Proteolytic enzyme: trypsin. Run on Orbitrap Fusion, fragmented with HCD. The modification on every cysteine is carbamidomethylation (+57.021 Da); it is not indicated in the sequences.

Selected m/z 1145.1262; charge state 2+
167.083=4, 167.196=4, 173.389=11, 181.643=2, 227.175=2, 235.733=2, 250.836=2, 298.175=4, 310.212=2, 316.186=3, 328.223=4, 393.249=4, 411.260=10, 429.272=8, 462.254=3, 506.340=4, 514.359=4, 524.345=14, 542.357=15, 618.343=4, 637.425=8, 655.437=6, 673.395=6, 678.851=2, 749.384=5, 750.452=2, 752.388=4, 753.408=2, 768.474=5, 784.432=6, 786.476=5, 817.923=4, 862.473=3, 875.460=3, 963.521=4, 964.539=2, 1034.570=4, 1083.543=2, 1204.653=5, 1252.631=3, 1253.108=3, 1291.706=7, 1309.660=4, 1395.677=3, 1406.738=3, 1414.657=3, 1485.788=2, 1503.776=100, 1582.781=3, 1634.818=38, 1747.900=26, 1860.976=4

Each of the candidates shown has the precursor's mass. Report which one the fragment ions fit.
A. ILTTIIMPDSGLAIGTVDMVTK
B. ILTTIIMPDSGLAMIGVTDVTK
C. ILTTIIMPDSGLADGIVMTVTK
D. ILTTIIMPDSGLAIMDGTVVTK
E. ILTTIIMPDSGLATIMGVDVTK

Which one? E, ILTTIIMPDSGLATIMGVDVTK.

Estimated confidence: almost certain
Peak labels:
1503.776: y15
1634.818: y16
1747.900: y17
542.357: b5
524.345: b5-18
411.260: b4-18
637.425: b6-18
429.272: b4
1291.706: y13
655.437: b6
768.474: b7-18
786.476: b7
749.384: y7
1204.653: y12
618.343: y6
328.223: b3
1034.570: y10
752.388: y15^2
1860.976: y18
298.175: LTT-18 internal
514.359: a5
963.521: y9
817.923: y16^2
462.254: y4
862.473: y8
316.186: LTT internal
1406.738: y14
310.212: b3-18
1485.788: y15-18
227.175: b2